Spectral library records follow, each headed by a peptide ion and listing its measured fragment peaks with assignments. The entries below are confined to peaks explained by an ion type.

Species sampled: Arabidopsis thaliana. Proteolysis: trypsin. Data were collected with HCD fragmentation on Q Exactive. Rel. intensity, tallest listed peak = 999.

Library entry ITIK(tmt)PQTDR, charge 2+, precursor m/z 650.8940
157.108;23 [y1-H2O]
158.092;62 [y1-NH3]
175.119;999 [y1]
187.144;174 [a2]
197.128;50 [b2-H2O]
198.124;27 [internal PQ-CO]
215.139;133 [b2]
217.082;22 [internal TD]
226.118;117 [internal PQ]
230.170;613 [whole tag]
273.119;45 [y2-NH3]
290.146;47 [y2]
310.212;44 [b3-H2O]
327.164;50 [internal PQT]
374.165;71 [y3-NH3]
391.193;39 [y3]
442.192;86 [internal PQTD]
455.317;41 [internal K(tmt)P]
471.351;81 [internal IK(tmt)]
487.284;139 [y6 2+]
519.253;25 [y4]
543.826;274 [y7 2+]
594.351;442 [y8 2+]
598.294;28 [y5-H2O]
599.274;282 [y5-NH3]
616.305;728 [y5]
641.888;285 [parent-H2O 2+]
657.486;225 [a4]
685.481;795 [b4]
882.596;24 [a6]
910.591;63 [b6]
956.531;104 [y6-NH3]
973.565;165 [y6]
1011.633;24 [b7]
1069.627;48 [y7-NH3]
1086.646;125 [y7]
1126.657;488 [b8]
1170.670;37 [y8-NH3]
1187.695;65 [y8]
Confidence: high, 99%

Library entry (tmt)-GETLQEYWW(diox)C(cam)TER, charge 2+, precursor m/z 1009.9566
133.043;52 [imm C(cam)]
136.075;100 [imm Y]
158.092;110 [y1-NH3]
159.091;211 [imm W]
175.118;702 [y1]
230.170;718 [whole tag]
231.097;77 [internal ET]
259.197;94 [a1]
287.136;76 [y2-NH3]
287.190;193 [b1]
304.160;107 [y2]
388.181;103 [y3-NH3]
388.239;295 [a2]
405.152;102 [internal WW(diox)]
405.210;75 [y3]
416.233;593 [b2]
489.285;183 [a3]
499.271;55 [b3-H2O]
517.280;604 [b3]
548.214;81 [y4-NH3]
565.244;220 [y4]
602.371;236 [a4]
612.347;188 [b4-H2O]
630.365;534 [b4]
730.428;117 [a5]
758.425;484 [b5]
766.282;999 [y5-NH3]
783.308;119 [y5]
887.465;952 [b6]
969.383;246 [y6]
1000.951;422 [parent-H2O 2+]
1022.530;166 [a7]
1050.527;750 [b7]
1132.448;392 [y7]
1236.604;225 [b8]
1243.494;54 [y8-H2O]
1261.480;221 [y8]
1372.517;49 [y9-NH3]
1389.544;245 [y9]
1454.670;122 [b9]
1502.624;112 [y10]
1603.670;103 [y11]
Confidence: fairly high, 90%

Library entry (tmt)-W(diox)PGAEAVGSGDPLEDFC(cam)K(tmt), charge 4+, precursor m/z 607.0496
120.081;352 [imm F]
133.042;56 [imm C(cam)]
145.060;69 [internal GS]
183.149;225 [internal PL-CO]
201.085;46 [internal AE]
211.144;166 [internal PL]
213.085;33 [internal DP]
230.170;184 [whole tag]
260.085;38 [internal SGD]
268.656;106 [y2 2+]
270.107;61 [internal GDP]
317.108;124 [internal GSGD]
340.187;143 [internal PLE]
342.190;55 [y3 2+]
355.159;34 [internal PGAE]
376.275;785 [y1]
448.238;320 [b1]
455.212;250 [internal DPLE]
536.305;952 [y2]
560.292;45 [y7-H2O 2+]
569.294;177 [y7 2+]
602.313;321 [b3]
645.357;80 [a4]
673.349;453 [b4]
683.374;395 [y3]
774.402;76 [a5]
798.401;527 [y4]
802.391;935 [b5]
873.430;999 [b6]
909.438;108 [y5-H2O]
927.444;425 [y5]
1029.512;33 [b8]
1137.580;143 [y7]
1288.590;150 [b11]
Confidence: fairly high, 90%